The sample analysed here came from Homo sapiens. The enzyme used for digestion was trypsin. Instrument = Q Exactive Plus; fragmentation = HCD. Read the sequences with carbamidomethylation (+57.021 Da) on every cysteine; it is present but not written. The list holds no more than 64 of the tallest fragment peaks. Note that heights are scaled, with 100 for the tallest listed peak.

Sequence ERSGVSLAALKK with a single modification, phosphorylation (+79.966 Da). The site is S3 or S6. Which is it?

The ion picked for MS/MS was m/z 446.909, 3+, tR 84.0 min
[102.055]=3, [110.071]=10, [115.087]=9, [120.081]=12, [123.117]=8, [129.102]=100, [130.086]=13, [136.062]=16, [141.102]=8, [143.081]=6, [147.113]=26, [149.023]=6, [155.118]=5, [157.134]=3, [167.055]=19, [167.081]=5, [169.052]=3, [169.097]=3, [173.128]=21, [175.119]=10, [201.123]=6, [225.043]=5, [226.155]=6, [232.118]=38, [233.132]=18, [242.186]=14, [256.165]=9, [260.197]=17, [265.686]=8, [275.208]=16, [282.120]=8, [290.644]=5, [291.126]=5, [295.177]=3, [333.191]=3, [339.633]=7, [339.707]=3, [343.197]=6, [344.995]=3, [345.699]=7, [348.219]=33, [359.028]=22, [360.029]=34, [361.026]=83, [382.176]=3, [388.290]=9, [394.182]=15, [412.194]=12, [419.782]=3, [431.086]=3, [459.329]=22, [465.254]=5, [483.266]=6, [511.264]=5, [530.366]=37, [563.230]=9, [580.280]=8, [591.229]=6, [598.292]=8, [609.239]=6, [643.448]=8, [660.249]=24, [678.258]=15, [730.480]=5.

The residue carrying it is S3: ERS[+79.9663]GVSLAALKK. For b5 at 609.239 and y7 at 730.480, S3 gives a match and placement on S6 gives none.

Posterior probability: 0.99
Peak assignments: 102.055 a1; 129.102 y1-H2O; 130.086 y1-NH3; 147.113 y1; 256.165 internal-LAA; 265.686 y5++; 275.208 y2; 339.633 b6-H2O++; 343.197 internal-SLAA; 388.290 y3; 412.194 b4-H3PO4; 459.329 y4; 511.264 b5-H3PO4; 530.366 y5; 591.229 b5-H2O; 598.292 b6-H3PO4; 609.239 b5; 643.448 y6; 678.258 b6-H2O; 730.480 y7